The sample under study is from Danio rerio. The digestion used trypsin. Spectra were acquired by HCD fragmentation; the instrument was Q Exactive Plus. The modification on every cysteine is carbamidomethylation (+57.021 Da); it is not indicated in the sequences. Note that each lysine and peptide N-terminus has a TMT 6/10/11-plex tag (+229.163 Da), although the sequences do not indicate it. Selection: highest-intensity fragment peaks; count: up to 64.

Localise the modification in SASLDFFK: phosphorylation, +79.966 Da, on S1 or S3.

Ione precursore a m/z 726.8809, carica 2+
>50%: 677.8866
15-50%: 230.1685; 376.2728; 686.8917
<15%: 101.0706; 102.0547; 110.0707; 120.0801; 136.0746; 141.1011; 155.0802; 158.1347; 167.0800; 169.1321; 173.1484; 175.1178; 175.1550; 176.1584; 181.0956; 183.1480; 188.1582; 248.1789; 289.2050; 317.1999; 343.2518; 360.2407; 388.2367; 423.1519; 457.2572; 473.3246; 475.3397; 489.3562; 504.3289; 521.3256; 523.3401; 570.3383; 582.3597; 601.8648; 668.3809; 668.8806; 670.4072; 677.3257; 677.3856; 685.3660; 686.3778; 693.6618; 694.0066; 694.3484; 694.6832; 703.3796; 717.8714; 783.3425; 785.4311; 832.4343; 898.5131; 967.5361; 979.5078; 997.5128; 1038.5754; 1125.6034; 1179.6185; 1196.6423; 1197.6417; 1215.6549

The site is S3: SAS(ph)LDFFK. Supporting ion data: b1 at 317.1999 and b2 at 388.2367. Fit: S3, not S1.

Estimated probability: 99%
Annotated peaks:
677.8866	parent-H3PO4(2+)
230.1685	whole tag
376.2728	y1
670.4072	y3
685.3660	b5-H3PO4
457.2572	b3-H3PO4
120.0801	imm F
317.1999	b1
388.2367	b2
523.3401	y2
898.5131	y5
967.5361	y6-H3PO4
785.4311	y4
717.8714	parent-H2O(2+)
360.2407	a2
979.5078	b7-H3PO4
570.3383	b4-H3PO4
1038.5754	y7-H3PO4
289.2050	a1
832.4343	b6-H3PO4
783.3425	b5